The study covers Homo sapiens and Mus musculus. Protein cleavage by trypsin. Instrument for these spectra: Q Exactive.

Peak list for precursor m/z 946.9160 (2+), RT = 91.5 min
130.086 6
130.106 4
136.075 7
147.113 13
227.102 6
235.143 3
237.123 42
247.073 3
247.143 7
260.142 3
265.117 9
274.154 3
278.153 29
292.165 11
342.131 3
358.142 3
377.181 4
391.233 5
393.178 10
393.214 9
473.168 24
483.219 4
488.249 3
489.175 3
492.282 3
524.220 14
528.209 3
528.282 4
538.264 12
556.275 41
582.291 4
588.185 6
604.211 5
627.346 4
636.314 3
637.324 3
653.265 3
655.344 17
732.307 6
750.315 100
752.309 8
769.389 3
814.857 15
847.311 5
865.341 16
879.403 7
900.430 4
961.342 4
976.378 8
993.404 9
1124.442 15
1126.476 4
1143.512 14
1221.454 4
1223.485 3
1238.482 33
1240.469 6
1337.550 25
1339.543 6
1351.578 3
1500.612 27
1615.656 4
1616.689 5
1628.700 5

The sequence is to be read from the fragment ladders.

For the precursor at m/z 946.9160 in charge state 2+, the neutral mass is 1891.817 Da.

In the y series, reading runs from the C-terminus and begins at water plus a proton (19.018):
y1 147.113: +128.095 = K
y2 278.153: +131.040 = M
y3 393.178: +115.025 = D
y4 524.220: +131.042 = M
y5 653.265: +129.045 = E
y6 750.315: +97.050 = P
y7 865.341: +115.026 = D
y8 993.404: +128.063 = Q
y9 1124.442: +131.038 = M
y10 1238.482: +114.040 = N
y11 1337.550: +99.068 = V
y12 1500.612: +163.062 = Y
y13 1628.700: +128.088 = K
How far from the last y ion to MH+? 264.12 = tentatively T + Y, order unknown

Here is the b series, read from the N-terminus and starting from a proton (1.007):
b2 265.117: +264.110 = tentatively T + Y, order unknown
b3 393.214: +128.097 = K
b4 556.275: +163.061 = Y
b5 655.344: +99.069 = V
b6 769.389: +114.045 = N
b7 900.430: +131.041 = M
b9 1143.512: +243.082 = tentatively D + Q, or E + N, or G + W, order unknown

Reading, N- to C-terminus: [264.110]KYVNMQDPEMDMK (unresolved stretches are given as masses).

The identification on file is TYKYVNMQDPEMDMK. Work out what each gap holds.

The gap of 264.110 is TY, calculated 264.111.
The peptide's calculated mass is 1891.815 Da.

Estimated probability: 99%
Annotation: 750.315: y6, 237.123: a2, 556.275: b4, 1238.482: y10, 278.153: y2, 1500.612: y12, 1337.550: y11, 473.168: internal DPEM, 655.344: b5, 865.341: y7, 1124.442: y9, 814.857: y13++, 1143.512: b9, 524.220: y4, 147.113: y1, 538.264: b4-H2O, 292.165: internal YK, 393.178: y3, 993.404: y8, 265.117: b2, 393.214: b3, 976.378: y8-NH3, 136.075: imm. Y, 732.307: y6-H2O, 227.102: internal PE, 130.086: y1-NH3, 1628.700: y13, 391.233: internal KYV, 604.211: internal PEMDM, 1221.454: y10-NH3, 627.346: a5, 528.282: a4, 1126.476: b9-NH3, 900.430: b7, 377.181: internal YVN, 489.175: internal NMQD, 769.389: b6, 260.142: y2-H2O, 342.131: internal DPE, 653.265: y5, 247.073: internal MD, 358.142: internal PEM